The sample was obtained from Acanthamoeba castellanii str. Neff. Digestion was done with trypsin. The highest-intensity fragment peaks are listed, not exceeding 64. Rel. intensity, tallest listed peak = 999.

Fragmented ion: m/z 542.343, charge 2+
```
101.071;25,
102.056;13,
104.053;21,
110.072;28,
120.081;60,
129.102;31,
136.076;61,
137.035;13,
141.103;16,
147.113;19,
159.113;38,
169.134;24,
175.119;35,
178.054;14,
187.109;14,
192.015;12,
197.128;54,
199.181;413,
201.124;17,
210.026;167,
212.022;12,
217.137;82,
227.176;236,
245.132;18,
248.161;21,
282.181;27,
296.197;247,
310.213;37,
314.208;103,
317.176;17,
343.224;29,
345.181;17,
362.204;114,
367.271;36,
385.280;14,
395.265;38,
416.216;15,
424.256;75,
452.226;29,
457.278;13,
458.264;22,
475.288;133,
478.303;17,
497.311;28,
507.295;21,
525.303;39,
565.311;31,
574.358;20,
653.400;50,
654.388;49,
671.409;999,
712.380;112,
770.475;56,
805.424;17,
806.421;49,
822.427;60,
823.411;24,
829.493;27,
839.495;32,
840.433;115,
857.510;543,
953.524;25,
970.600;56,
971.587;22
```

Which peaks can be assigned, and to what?
147.113 -> y1, 248.161 -> y2, 362.204 -> y3, 475.288 -> y4, 574.358 -> y5, 671.409 -> y6, 770.475 -> y7, 857.510 -> y8, 970.600 -> y9, 227.176 -> b2, 314.208 -> b3, 129.102 -> y1-H2O, 345.181 -> y3-NH3, 457.278 -> y4-H2O, 458.264 -> y4-NH3, 653.400 -> y6-H2O, 654.388 -> y6-NH3, 839.495 -> y8-H2O, 296.197 -> b3-H2O, 395.265 -> b4-H2O, 199.181 -> a2, 159.113 -> internal SV-CO, 169.134 -> internal VP-CO, 187.109 -> internal SV, 197.128 -> internal VP, 201.124 -> internal LS, 310.213 -> internal PVL, 424.256 -> internal PVLN, 525.303 -> internal PVLNT

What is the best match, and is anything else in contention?
ILSVPVLNTK, secure, 99%

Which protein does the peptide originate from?
CBS domain containing protein (ACA1_273500, L8GG64), residues 50 to 59.

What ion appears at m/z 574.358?
m/z 574.358 represents y5, namely the last 5 residues (VLNTK), charge 1+.

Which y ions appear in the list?
y1, y2, y3, y4, y5, y6, y7, y8 and y9.

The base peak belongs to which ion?
The peak at m/z 671.409 comes from y6, that is, the last 6 residues (PVLNTK), charge 1+.